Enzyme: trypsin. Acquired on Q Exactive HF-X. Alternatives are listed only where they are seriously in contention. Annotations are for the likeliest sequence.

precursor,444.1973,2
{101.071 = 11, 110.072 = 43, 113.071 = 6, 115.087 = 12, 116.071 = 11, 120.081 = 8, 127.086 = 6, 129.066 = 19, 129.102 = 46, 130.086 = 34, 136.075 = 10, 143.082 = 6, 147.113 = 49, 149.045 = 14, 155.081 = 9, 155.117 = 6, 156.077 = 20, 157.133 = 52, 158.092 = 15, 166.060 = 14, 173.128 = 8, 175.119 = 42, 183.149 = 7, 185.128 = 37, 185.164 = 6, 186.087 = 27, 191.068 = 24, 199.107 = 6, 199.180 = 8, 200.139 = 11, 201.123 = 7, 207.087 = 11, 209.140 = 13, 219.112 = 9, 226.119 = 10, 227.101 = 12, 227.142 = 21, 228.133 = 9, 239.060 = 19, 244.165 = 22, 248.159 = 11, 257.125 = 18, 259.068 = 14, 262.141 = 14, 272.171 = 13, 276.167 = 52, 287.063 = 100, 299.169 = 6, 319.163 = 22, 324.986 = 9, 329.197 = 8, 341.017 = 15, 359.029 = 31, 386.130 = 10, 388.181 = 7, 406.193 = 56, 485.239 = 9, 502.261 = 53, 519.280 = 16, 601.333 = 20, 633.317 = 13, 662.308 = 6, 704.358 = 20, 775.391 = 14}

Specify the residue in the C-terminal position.
That is arginine (R).

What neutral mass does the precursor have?
From (m/z − 1.00728) × 2 we get 886.380 Da.

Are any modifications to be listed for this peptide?
Yes, this peptide has methylthio (MMTS) blocking on C1.

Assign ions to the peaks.
H immonium (110.072) | y1-NH3+ (158.092) | y1+ (175.119) | a2+ (259.068) | y2+ (276.167) | b2+ (287.063) | b3+ (386.130) | y3-NH3+ (388.181) | y4-NH3+ (485.239) | y4+ (502.261) | y5+ (601.333)

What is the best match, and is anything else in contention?
C(mmts)HVPETR (prob. 0.85)

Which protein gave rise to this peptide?
Thimet oligopeptidase (THOP1, P52888), residues 231 to 237.

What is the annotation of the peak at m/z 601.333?
At m/z 601.333 the ion is y5+, which denotes the last 5 residues (VPETR), charge 1+.

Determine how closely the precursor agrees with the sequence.
Taking 444.1967 as the calculated m/z, the error equals +1.2 ppm.

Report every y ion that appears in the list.
y1, y2, y4 and y5.